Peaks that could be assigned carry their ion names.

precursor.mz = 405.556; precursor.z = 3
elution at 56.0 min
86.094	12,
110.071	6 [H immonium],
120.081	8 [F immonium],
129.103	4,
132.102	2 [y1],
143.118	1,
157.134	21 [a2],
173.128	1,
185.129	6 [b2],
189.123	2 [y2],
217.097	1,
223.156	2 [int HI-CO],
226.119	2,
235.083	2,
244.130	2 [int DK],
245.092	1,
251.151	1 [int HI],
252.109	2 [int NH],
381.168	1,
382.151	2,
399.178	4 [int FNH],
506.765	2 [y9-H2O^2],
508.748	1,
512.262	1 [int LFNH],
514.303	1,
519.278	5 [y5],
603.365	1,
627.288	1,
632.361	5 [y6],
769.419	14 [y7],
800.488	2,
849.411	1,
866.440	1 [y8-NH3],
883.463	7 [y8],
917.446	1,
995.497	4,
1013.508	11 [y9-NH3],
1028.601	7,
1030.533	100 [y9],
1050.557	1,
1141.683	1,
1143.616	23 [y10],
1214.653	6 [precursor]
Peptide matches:
1. ALFNHIDKSGL (99%)
Formula: C55H87N15O16 | Explained intensity: 82% | Bonds covered: 8 of 10 | Species: Homo sapiens

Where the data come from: The sample was prepared from Homo sapiens. The sample: run type: fraction series; strain: SK-N-MC expressing HLA-A*02:01; material: cells; health: Ewing sarcoma; treatment: untreated; extract: HLA class I peptides (bb7.2 immunoprecipitation); fraction: 2. Digestion enzyme: none used. The spectra were recorded on Orbitrap Fusion.